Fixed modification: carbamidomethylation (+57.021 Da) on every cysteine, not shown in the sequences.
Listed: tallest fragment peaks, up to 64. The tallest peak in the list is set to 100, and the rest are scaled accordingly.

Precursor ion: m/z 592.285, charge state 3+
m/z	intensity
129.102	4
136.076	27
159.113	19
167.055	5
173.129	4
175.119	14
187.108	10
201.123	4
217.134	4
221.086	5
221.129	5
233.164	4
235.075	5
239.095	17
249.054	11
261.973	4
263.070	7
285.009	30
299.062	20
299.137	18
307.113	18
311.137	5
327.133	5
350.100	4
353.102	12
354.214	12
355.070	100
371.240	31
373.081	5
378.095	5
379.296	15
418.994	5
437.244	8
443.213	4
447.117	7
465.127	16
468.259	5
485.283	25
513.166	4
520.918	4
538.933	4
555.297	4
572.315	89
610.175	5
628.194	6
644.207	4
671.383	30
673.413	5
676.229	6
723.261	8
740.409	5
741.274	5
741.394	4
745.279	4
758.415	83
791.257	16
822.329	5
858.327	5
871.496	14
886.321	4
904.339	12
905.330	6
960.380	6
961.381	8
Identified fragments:
175.119,y1
371.240,y3
485.283,y4
572.315,y5
671.383,y6
758.415,y7
871.496,y8
327.133,b2
676.229,b5
791.257,b6
904.339,b7
354.214,y3-NH3
468.259,y4-NH3
740.409,y7-H2O
741.394,y7-NH3
886.321,b7-H2O
299.137,a2
159.113,int SV-CO
173.129,int LS-CO
187.108,int SV
201.123,int LS
235.075,int SM(ox)
263.070,int M(ox)D
350.100,int SM(ox)D
378.095,int M(ox)DD
465.127,int SM(ox)DD
513.166,int YSM(ox)D
136.076,Y immonium
Sequence: YYSM(ox)DDLLSVSNPVR
Estimated probability: 90%
Mods: oxidation on M4 | Chemical formula: C77H119N19O27S | Intensity explained: 57% | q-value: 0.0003

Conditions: Conditions of this sample: organism: Arabidopsis thaliana; strain: Columbia; material: native 2D gel piece of submerged culture medium; genotype: wild type; medium: B5 liquid medium with 1% sucrose; extract: in-gel Lys-C/trypsin digest. The proteins had been digested by trypsin. Spectra were acquired by HCD fragmentation; the instrument was Q Exactive.